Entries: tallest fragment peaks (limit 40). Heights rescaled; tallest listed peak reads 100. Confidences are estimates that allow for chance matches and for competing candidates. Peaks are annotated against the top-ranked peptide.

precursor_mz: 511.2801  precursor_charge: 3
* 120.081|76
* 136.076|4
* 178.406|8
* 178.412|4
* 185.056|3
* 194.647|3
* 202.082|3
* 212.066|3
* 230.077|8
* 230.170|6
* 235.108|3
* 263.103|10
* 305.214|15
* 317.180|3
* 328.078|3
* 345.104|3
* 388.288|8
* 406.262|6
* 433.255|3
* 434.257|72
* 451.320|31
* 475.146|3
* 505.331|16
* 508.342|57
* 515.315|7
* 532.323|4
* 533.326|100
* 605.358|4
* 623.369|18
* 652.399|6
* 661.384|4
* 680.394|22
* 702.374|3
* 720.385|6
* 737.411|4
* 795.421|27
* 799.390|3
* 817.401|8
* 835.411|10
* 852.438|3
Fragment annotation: 451.320 = y1 | 508.342 = y2 | 623.369 = y3 | 737.411 = y4 | 852.438 = y5 | 434.257 = b1 | 533.326 = b2 | 680.394 = b3 | 795.421 = b4 | 605.358 = y3-H2O | 720.385 = y4-NH3 | 835.411 = y5-NH3 | 515.315 = b2-H2O | 406.262 = a1 | 505.331 = a2 | 652.399 = a3 | 202.082 = DN-CO internal | 230.077 = DN internal | 235.108 = FD-CO internal | 263.103 = FD internal | 345.104 = DND internal | 120.081 = immonium F | 305.214 = cleaved tag
Proposed peptide: [TMTpro]-EVFDNDGK[TMTpro] - 0.99
Calculated monoisotopic mass: 1530.8175 Da
Explained intensity: 87%
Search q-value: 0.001
Protein match: Protein phosphatase 3 catalytic subunit alpha (PPP3CA, Q08209)
Organism: Homo sapiens
Measured neutral mass: 1530.818 Da
Residues whose order the peaks leave open: none

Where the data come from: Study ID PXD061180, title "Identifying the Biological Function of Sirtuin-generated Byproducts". Origin (species): Homo sapiens. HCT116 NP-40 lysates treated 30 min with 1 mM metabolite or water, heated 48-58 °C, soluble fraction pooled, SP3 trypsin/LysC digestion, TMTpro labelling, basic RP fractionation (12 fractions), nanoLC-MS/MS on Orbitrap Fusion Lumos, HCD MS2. Conditions of this sample: strain: HCT116; material: cell lysate; extract: soluble fraction after 48-58 °C heat gradient; multiplexed treatments: water control, O-acetyl-ADP-ribose, ADP-ribose, nicotinamide, NAD, AMP (1 mM each). The proteins were cleaved with trypsin. How were the spectra acquired? On Orbitrap Fusion Lumos, using HCD.